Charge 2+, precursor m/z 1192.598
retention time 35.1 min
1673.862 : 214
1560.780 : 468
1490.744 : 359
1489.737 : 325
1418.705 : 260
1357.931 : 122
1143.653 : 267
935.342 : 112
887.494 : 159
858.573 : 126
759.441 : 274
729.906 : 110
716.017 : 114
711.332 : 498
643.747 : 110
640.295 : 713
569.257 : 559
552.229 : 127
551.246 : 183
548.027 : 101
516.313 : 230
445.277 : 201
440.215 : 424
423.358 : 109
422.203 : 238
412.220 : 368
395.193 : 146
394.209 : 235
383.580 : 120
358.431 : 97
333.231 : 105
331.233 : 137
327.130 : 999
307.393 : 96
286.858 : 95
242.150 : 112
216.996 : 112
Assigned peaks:
m/z 327.130: b3
m/z 331.233: y3
m/z 412.220: a4
m/z 422.203: b4-H2O
m/z 440.215: b4
m/z 445.277: y4
m/z 516.313: y5
m/z 551.246: b5-H2O
m/z 552.229: b5-NH3
m/z 569.257: b5
m/z 640.295: b6
m/z 711.332: b7
m/z 759.441: y8
m/z 887.494: y9
m/z 1143.653: y11
m/z 1418.705: y13
m/z 1489.737: y14
m/z 1490.744: y14 M+1
m/z 1560.780: y15
m/z 1673.862: y16
Putative peptide: [Delta:H(2)C(2)]-EGNIEAAIAAC[Carbamidomethyl]DKQQGSVANAIK
Chance of being right: 0.90
Also possible: none
PTMs: an acetaldehyde adduct on the N-terminus and carbamidomethylation on C11; Calculated monoisotopic mass: 2383.1802 Da; Backbone bonds with an ion: 14 of 22; Species: Flavobacterium johnsoniae; Precursor neutral mass: 2383.181 Da; Order not fixed by the main ion series: E1-N3, C11-D12, K13-Q14, G16-V18, A21-K23

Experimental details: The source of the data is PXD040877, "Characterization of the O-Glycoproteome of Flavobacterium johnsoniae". Taxonomy: Flavobacterium johnsoniae UW101. Experimental condition: strain: UW101; extract: SDS-PAGE gel bands, trypsin digest. Protein digestion was performed with trypsin. For these measurements the instrument was Orbitrap Fusion Lumos.